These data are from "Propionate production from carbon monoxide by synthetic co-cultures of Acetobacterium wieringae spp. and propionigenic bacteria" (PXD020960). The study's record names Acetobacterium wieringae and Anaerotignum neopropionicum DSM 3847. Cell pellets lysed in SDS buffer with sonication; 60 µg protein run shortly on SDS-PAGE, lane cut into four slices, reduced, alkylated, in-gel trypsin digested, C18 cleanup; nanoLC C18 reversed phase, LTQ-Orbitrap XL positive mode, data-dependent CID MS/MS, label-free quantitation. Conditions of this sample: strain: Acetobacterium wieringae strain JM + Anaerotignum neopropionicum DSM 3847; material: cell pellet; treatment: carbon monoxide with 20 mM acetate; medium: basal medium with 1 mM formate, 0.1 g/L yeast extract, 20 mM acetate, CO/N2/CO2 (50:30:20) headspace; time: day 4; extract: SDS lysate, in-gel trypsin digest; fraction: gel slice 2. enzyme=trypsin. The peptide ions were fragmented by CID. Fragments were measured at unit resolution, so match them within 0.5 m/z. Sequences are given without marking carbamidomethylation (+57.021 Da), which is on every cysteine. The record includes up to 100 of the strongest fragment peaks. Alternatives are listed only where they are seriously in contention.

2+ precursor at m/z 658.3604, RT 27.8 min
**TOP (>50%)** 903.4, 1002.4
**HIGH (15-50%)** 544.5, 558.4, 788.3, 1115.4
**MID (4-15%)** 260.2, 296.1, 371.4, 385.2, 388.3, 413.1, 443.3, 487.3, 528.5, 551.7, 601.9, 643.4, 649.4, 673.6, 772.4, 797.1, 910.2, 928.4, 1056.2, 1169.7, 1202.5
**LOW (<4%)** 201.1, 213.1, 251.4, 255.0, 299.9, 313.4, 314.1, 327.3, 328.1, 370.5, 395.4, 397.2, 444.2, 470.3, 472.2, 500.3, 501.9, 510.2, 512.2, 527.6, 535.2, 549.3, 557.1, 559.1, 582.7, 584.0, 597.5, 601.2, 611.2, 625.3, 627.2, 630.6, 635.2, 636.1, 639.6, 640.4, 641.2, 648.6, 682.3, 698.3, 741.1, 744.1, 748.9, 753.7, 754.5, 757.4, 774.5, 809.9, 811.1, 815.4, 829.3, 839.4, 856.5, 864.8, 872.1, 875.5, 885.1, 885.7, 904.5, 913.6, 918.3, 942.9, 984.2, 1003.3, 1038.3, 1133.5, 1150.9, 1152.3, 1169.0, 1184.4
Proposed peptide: ISLVDDEGVQLK (firm)
Modified residues: none
Molecular formula: C57H98N14O21
Calculated monoisotopic mass: 1314.7031 Da
Mass error: +2.4 ppm
Matched intensity: 76%
Cleavages seen: 11 of 11
Source protein: Clostridial hydrophobic W (FXB42_07820, A0A5D0WNU2)
Measured neutral mass: 1314.706 Da
Stretches of unproven order: none
Annotated peaks:
ion	m/z
y(2)	260.2
b(3)-H2O	296.1
b(3)	314.1
a(4)	385.2
y(3)	388.3
b(4)	413.1
y(4)	487.3
a(5)	500.3
b(5)	528.5
y(5)	544.5
y(10)^2	558.4
y(11)^2	601.9
b(6)-H2O	625.3
b(6)	643.4
prec-H2O^2	649.4
y(6)	673.6
b(7)	772.4
y(7)	788.3
b(8)	829.3
y(8)	903.4
y(8) isotope	904.5
b(9)	928.4
y(9)	1002.4
y(9) isotope	1003.3
b(10)-H2O	1038.3
b(10)	1056.2
y(10)	1115.4
b(11)	1169.7
y(11)	1202.5